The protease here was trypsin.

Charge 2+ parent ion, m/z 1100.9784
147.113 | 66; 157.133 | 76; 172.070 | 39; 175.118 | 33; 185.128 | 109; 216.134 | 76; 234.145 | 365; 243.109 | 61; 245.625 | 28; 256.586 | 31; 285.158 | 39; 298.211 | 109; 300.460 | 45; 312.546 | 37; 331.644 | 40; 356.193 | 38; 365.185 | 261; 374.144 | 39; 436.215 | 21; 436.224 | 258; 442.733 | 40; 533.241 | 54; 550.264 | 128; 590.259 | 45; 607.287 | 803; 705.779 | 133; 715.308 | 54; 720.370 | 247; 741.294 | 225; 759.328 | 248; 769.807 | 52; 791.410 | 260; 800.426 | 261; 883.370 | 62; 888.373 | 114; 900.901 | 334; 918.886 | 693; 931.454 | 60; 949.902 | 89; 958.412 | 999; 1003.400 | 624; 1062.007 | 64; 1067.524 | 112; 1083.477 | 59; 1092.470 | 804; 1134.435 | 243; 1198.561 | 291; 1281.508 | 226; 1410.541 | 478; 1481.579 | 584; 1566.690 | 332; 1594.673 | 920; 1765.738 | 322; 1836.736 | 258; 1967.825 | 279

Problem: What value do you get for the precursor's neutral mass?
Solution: 2199.942 Da [(m/z − 1.00728) × 2].

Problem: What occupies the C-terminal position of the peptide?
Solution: Lysine, written K.

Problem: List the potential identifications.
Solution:
#1 IGDDRSDEDMFEAIGNAMSK (confident, 99%)

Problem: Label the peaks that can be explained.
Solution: 147.113 -> y1 | 157.133 -> internal AI-CO | 185.128 -> internal AI | 216.134 -> y2-H2O | 234.145 -> y2 | 243.109 -> internal GNA | 285.158 -> internal IGN | 356.193 -> internal AIGN | 365.185 -> y3 | 436.224 -> y4 | 533.241 -> y5-NH3 | 550.264 -> y5 | 590.259 -> y6-NH3 | 607.287 -> y6 | 705.779 -> b12(2+) | 720.370 -> y7 | 741.294 -> b13(2+) | 759.328 -> b7 | 791.410 -> y8 | 883.370 -> b16(2+) | 888.373 -> b8 | 900.901 -> y16(2+) | 918.886 -> b17(2+) | 949.902 -> y17-NH3(2+) | 958.412 -> y17(2+) | 1003.400 -> b9 | 1067.524 -> y10 | 1092.470 -> parent-NH3(2+) | 1134.435 -> b10 | 1198.561 -> y11 | 1281.508 -> b11 | 1410.541 -> b12 | 1481.579 -> b13 | 1594.673 -> b14 | 1765.738 -> b16 | 1967.825 -> b18

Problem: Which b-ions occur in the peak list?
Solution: b7, b8, b9, b10, b11, b12, b13, b14, b16, b17 and b18.

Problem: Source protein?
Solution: Probable alpha,alpha-trehalose-phosphate synthase [UDP-forming] 7 (TPS7, Q9LMI0), residues 776 to 795.

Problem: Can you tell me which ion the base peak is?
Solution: The ion observed at m/z 958.412 is y17(2+). It represents the last 17 residues (DRSDEDMFEAIGNAMSK), charge 2+.

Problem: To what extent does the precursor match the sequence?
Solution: The error is +0.5 ppm, given a calculated m/z of 1100.9779.